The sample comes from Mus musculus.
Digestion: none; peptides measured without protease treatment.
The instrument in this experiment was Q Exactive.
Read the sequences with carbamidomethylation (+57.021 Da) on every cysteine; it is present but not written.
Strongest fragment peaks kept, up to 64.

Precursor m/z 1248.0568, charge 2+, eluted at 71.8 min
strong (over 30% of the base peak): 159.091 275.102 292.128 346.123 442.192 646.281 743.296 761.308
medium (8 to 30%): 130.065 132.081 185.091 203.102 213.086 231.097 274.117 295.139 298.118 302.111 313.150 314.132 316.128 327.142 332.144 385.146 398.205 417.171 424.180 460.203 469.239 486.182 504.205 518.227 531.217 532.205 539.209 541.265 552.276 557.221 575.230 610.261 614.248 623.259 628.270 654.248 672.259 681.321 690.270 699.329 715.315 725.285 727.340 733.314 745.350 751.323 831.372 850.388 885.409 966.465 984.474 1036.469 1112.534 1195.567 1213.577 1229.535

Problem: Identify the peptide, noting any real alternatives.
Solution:
1. TEDWSAAPTAQATEWVGATTEWS, confident

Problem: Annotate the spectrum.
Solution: W immonium at 159.091, y2 at 292.128, b7-H2O at 743.296, b7 at 761.308, b3 at 346.123, b6-H2O at 672.259, b2 at 231.097, internal-EW-H2O at 298.118, internal-PTAQ at 398.205, y7-H2O at 733.314, internal-PTAQA at 469.239, internal-TTE-H2O at 314.132, b6 at 690.270, y4-H2O at 504.205, y8 at 850.388, y9 at 1036.469, y2-H2O at 274.117, b4 at 532.205, internal-TTE at 332.144, internal-DW at 302.111, a2 at 203.102, y7 at 751.323, internal-EW at 316.128, b2-H2O at 213.086, y5 at 623.259, b12 at 1229.535

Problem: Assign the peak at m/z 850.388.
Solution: The peak at m/z 850.388 is y8: the last 8 residues (VGATTEWS), charge 1+.

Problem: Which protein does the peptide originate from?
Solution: Small ribosomal subunit protein uS2 (Rpsa, P14206), residues 273 to 295.

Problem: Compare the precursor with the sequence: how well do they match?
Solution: The m/z calculates to 1248.0535, so the error is +2.6 ppm.